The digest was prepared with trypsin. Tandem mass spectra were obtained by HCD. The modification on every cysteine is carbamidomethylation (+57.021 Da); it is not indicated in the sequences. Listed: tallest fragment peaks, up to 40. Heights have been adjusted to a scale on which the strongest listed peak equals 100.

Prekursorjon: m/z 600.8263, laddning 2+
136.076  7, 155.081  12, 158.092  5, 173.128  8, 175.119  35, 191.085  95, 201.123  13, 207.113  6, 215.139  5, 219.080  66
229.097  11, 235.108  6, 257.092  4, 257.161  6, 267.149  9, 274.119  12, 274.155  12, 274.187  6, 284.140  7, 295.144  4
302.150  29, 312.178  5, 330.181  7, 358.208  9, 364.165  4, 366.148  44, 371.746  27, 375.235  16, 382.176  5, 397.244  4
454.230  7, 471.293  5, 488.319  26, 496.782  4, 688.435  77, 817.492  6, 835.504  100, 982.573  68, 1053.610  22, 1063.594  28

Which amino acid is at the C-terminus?
R, that is, arginine.

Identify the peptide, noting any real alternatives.
M[+15.9949]AFFSILTVR 99%

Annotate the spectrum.
155.081: b2-CH4SO, 158.092: y1-NH3, 173.128: internal-SI-CO, 175.119: y1, 191.085: a2, 201.123: internal-SI, 207.113: internal-FS-CO, 215.139: internal-LT, 219.080: b2, 235.108: internal-FS, 257.161: y2-NH3, 267.149: internal-FF-CO, 274.187: y2, 295.144: internal-FF, 302.150: b3-CH4SO, 358.208: y3-NH3, 364.165: internal-FFS-H2O, 366.148: b3, 375.235: y3, 382.176: internal-FFS, 471.293: y4-NH3, 488.319: y4, 688.435: y6, 817.492: y7-H2O, 835.504: y7, 982.573: y8, 1053.610: y9